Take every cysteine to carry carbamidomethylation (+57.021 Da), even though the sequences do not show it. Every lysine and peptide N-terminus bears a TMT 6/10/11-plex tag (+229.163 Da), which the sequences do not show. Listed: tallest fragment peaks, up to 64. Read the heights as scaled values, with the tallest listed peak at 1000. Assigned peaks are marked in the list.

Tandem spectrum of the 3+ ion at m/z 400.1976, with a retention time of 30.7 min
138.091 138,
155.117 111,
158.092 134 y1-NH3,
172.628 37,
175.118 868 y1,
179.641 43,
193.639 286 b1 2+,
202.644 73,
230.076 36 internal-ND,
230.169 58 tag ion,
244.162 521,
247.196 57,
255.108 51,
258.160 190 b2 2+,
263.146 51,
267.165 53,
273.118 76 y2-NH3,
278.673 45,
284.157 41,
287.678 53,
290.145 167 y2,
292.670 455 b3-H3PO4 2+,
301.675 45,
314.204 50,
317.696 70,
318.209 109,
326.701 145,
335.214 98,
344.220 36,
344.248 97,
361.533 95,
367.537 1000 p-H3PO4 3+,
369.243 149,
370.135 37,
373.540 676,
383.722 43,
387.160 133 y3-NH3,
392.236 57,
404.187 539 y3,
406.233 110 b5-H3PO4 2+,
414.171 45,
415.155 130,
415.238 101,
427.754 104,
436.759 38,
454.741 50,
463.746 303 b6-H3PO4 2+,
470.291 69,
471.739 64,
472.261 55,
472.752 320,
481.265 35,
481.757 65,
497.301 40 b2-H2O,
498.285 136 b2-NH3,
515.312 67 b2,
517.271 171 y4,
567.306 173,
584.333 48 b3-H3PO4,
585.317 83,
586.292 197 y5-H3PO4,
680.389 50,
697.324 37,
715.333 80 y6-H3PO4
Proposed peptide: RES(+79.97)INDR
Confidence: 0.99
Modified residues: phosphorylation on S3
Theoretical neutral mass: 1197.5706 Da
Share of listed intensity explained: 54%
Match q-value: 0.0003
Species: Homo sapiens
Precursor neutral mass: 1197.571 Da

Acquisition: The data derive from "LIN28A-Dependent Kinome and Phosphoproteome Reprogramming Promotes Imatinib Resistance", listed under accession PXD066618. Material from Homo sapiens was analysed. Sample conditions: material: cells; medium: IMDM with GlutaMAX and 10% fetal bovine serum; extract: pSer/pThr phosphopeptides (Ti4+-IMAC). Enzyme: trypsin. Peptides were fragmented with HCD and the spectra were recorded on Q Exactive Plus.